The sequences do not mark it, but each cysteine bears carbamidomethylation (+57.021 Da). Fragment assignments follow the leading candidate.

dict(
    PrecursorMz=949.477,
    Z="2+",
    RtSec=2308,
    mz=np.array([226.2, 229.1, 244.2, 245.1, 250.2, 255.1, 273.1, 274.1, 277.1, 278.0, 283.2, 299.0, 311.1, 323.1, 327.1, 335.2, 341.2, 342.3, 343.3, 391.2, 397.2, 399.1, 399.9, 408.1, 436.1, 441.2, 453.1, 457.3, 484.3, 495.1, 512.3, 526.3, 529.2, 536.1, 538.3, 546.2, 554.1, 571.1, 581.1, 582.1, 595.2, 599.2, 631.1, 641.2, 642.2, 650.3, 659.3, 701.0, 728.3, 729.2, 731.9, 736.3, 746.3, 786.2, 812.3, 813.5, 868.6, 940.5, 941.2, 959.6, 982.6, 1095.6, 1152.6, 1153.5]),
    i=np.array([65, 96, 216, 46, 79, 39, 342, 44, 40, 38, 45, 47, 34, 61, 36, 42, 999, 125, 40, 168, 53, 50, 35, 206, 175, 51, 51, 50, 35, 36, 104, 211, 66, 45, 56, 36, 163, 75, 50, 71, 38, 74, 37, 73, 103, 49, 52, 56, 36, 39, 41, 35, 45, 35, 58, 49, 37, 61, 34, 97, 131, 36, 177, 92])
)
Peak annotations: 244.2 y_2 +PK | 341.2 y_3 +P | 526.3 y_5 +GK | 641.2 y_6 +D | 868.6 y_8 +NI | 982.6 y_9 +N | 1095.6 y_10 +I | 1152.6 y_11 +G | 650.3 y_12^2 +F | 731.9 y_13^2 +Y | 273.1 b_3 +TGN | 436.1 b_4 +Y | 599.2 b_5 +Y | 746.3 b_6 +F | 323.1 y_3-H2O | 736.3 y_7-H2O | 255.1 b_3-H2O | 728.3 b_6-H2O | 729.2 b_6-NH3 | 408.1 a_4 | 571.1 a_5 | 940.5 precursor-H2O^2 | 1153.5 y_11+i
Leading candidate: TGNYYFGINNIDGKPPK
Confidence: almost certain
PTMs: none | Theoretical neutral mass: 1896.9370 Da | Matched intensity: 57% | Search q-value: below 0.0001 | Protein match: Toxin YwqJ (ywqJ, P96722) | Location: 491-507 | Precursor neutral mass: 1896.939 Da

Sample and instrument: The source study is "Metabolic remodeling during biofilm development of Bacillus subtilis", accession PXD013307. The biological source of the sample is Bacillus subtilis subsp. subtilis NCIB 3610 = ATCC 6051 = DSM 10. Conditions of this sample: strain: NCIB 3610; material: pellicle biofilm cells; time: 32 h. The peptides come from proteins digested with trypsin. Fragmentation mode: HCD. Expect fragment mass errors of up to 0.5 m/z.